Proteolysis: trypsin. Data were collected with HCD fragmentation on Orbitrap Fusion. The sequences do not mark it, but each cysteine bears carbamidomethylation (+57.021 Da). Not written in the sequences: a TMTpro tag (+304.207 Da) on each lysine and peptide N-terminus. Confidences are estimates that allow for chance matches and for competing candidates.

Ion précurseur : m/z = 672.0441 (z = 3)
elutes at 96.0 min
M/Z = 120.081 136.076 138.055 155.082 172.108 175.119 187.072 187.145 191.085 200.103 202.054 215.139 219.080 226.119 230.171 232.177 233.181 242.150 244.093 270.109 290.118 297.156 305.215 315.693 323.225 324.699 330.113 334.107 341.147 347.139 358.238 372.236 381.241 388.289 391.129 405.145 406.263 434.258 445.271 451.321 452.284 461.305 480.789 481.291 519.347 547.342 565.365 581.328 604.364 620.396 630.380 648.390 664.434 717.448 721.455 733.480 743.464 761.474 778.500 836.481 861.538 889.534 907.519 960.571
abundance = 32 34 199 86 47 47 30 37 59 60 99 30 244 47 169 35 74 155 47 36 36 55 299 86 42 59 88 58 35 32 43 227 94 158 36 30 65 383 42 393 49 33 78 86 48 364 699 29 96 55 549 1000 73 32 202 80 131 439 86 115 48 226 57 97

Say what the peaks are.
b3 (648.390) | y2 (565.365) | b3-H2O (630.380) | b4 (761.474) | y1 (451.321) | b1 (434.258) | b2 (547.342) | intact tag (305.215) | int AM[+15.9949] (219.080) | b5 (889.534) | y4 (721.455) | int LQ (242.150) | b4-H2O (743.464) | y5 (836.481) | b6 (960.571) | a4 (733.480) | y3 (664.434) | a1 (406.263) | int QA (200.103) | int AM[+15.9949]-CO (191.085) | int M[+15.9949]AD (334.107) | y6 (907.519) | a3 (620.396) | a2 (519.347) | a5 (861.538) | int QA-CO (172.108) | int ADG (244.093) | int LT-CO (187.145) | int M[+15.9949]ADG (391.129) | int AM[+15.9949]A (290.118) | int QAM[+15.9949] (347.139) | int AM[+15.9949]AD (405.145) | int LT (215.139) | int AD (187.072)

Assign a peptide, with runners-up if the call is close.
#1 ELTLQAM[+15.9949]ADGVNK (99%)

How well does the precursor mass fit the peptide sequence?
The error is +2.1 ppm relative to the theoretical m/z of 672.0427.

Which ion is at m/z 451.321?
The m/z 451.321 peak is y1, meaning the last residue (K), charge 1+.

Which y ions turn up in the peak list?
y1, y2, y3, y4, y5 and y6.

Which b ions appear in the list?
b1, b2, b3, b4, b5 and b6.